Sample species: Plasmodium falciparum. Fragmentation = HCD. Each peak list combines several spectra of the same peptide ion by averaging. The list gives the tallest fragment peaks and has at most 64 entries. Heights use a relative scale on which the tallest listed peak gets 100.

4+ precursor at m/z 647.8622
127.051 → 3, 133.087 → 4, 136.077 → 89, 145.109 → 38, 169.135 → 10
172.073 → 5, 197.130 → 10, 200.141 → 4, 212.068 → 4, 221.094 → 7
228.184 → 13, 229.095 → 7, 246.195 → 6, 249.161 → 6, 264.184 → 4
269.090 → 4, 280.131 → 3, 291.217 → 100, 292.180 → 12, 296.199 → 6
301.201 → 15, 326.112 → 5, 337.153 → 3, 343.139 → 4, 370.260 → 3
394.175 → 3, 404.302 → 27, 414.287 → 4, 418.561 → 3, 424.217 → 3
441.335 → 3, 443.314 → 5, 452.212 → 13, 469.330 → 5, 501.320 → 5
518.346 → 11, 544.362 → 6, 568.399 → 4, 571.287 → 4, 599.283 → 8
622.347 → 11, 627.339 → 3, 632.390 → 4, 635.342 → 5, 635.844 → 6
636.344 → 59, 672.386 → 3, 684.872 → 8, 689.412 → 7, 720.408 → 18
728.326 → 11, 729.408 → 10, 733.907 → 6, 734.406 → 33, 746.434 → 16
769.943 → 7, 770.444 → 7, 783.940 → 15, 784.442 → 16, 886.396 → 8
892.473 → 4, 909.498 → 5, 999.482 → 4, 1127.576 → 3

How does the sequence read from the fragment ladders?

Neutral mass 2587.420 Da (precursor m/z 647.8622, 4+).

y series, reading in from the C-terminus, initial value water plus a proton (19.018):
y1 291.217: +272.199 = K(+144.10)
y2 404.302: +113.085 = L/I
y3 518.346: +114.044 = N
y4 632.390: +114.044 = N
y5 689.412: +57.022 = G
y6 746.434: +57.022 = G
y7 909.498: +163.064 = Y
Remaining mass between the last y ion and MH+: 1678.93 = a gap, left open

b fragments, read from the N-terminus, starting with one proton (1.007):
b1 292.180: +291.173 = F with the terminal +144.10
b? 452.212: +160.032 = a gap (could be C + G, in either order)
b? 599.283: +147.071 = F
b? 728.326: +129.043 = E
b? 886.396: +158.070 = a gap (could be A + S, or G + T, in either order)
b? 999.482: +113.086 = L/I

b 999.482 plus y 909.498 differs from the neutral mass plus two protons by 680.45 = a gap, left open

Combined: (itraq4)-F<160.032>FE<158.070>L<680.45>YGGNNLK(itraq4). These steps give only the mass of each gap. L is written for L/I.

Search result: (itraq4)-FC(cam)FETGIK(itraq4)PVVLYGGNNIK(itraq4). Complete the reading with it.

- C(cam): calculated 160.031, observed 160.032
- TG: calculated 158.069, observed 158.070
- K(itraq4)PVVL: calculated 680.471, observed 680.45
Peptide mass: 2587.420 Da (calculated).

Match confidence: 0.99
Ion assignments: immonium Y (136.077), cleaved tag (145.109), int. PV-CO (169.135), int. GN (172.073), int. PV (197.130), int. YG (221.094), int. NN (229.095), a1 (264.184), y1 (291.217), b1 (292.180), int. PVV (296.199), int. GGNN (343.139), int. K(itraq4)P (370.260), y2 (404.302), a2 (424.217), int. GIK(itraq4) (443.314), b2 (452.212), int. K(itraq4)PV (469.330), y3-NH3 (501.320), y3 (518.346), int. TGIK(itraq4) (544.362), int. K(itraq4)PVV (568.399), a3 (571.287), b3 (599.283), b8-H2O(2+) (627.339), y4 (632.390), b8(2+) (636.344), y5-NH3 (672.386), b9(2+) (684.872), y5 (689.412), b4 (728.326), y6-NH3 (729.408), b10(2+) (734.406), y6 (746.434), b11(2+) (783.940), b11(2+) M+1 (784.442), b6 (886.396), y7-NH3 (892.473), y7 (909.498), b7 (999.482)